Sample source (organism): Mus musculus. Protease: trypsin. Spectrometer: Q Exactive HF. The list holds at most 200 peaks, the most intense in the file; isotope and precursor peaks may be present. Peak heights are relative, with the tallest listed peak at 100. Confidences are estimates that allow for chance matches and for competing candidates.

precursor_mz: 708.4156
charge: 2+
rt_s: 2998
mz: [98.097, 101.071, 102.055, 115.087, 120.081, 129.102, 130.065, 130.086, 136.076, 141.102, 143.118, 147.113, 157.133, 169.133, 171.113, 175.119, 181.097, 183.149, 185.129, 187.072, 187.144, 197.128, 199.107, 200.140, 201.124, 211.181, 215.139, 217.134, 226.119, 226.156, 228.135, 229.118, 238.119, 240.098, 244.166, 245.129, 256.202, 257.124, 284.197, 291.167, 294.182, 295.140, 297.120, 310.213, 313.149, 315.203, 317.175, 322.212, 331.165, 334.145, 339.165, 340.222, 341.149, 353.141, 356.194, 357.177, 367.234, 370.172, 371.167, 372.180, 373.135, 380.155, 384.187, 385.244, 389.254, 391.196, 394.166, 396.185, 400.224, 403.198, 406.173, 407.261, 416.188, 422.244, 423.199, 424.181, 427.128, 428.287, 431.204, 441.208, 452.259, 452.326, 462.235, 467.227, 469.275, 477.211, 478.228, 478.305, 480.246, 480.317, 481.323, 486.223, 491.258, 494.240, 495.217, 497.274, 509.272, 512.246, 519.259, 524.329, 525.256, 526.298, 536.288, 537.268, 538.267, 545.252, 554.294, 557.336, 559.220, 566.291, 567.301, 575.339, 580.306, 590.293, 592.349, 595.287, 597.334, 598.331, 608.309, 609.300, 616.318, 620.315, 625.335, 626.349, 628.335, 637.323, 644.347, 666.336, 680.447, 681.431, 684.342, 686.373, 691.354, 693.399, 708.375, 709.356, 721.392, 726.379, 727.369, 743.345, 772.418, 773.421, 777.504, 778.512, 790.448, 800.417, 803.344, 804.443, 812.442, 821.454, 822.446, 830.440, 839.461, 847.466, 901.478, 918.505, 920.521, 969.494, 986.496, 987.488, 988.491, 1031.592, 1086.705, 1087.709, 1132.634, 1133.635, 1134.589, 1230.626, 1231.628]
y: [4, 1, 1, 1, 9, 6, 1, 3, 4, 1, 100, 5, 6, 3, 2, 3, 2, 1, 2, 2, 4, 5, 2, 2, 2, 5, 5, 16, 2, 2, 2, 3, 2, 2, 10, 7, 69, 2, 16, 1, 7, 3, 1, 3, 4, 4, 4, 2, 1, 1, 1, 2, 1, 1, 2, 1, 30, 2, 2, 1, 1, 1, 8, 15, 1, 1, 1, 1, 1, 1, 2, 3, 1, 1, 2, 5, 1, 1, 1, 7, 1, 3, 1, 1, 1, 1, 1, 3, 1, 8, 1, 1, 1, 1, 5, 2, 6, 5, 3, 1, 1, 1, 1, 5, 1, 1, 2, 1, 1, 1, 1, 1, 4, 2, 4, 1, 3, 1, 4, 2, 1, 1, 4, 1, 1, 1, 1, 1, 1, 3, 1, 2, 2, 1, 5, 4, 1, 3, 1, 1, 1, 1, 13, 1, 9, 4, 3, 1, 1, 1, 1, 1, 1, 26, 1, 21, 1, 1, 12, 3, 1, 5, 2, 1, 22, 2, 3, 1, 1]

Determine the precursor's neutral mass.
It is 1414.817 Da, since (m/z − 1.00728) × 2 gives that value.

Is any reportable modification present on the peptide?
Yes. On the peptide: carbamidomethylation on the N-terminus.

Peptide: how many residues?
13 residues.

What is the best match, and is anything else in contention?
(cam)-IITLAGPTNAIFK (strong)

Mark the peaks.
120.08 -> imm F | 129.10 -> y1-H2O+ | 130.09 -> y1-NH3+ | 143.12 -> a1+ | 147.11 -> y1+ | 157.13 -> LA-CO internal | 171.11 -> b1+ | 181.10 -> PT-H2O internal | 185.13 -> LA internal | 187.14 -> IT-CO internal | 197.13 -> IT-H2O internal | 199.11 -> PT internal | 215.14 -> IT internal | 226.12 -> AGP internal | 256.20 -> a2+ | 284.20 -> b2+ | 294.18 -> y2+ | 295.14 -> PTN-H2O internal | 313.15 -> PTN internal | 367.23 -> b3-H2O+ | 370.17 -> GPTN internal | 384.19 -> PTNA internal | 385.24 -> b3+ | 389.25 -> y3-H2O+ | 407.26 -> y3+ | 478.31 -> y4+ | 480.32 -> b4-H2O+ | 481.32 -> b4-H2O+ 13C | 497.27 -> PTNAI internal | 592.35 -> y5+ | 693.40 -> y6+ | 790.45 -> y7+ | 830.44 -> y8-NH3+ | 847.47 -> y8+ | 901.48 -> y9-NH3+ | 918.51 -> y9+ | 920.52 -> b9-H2O+ | 1031.59 -> y10+ | 1132.63 -> y11+ | 1133.64 -> y11+ 13C

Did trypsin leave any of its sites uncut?
Zero.

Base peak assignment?
The peak at m/z 143.118 is assigned to a1+, which represents the first residue (I), charge 1+, minus CO.

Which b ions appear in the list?
b1, b2 and b3.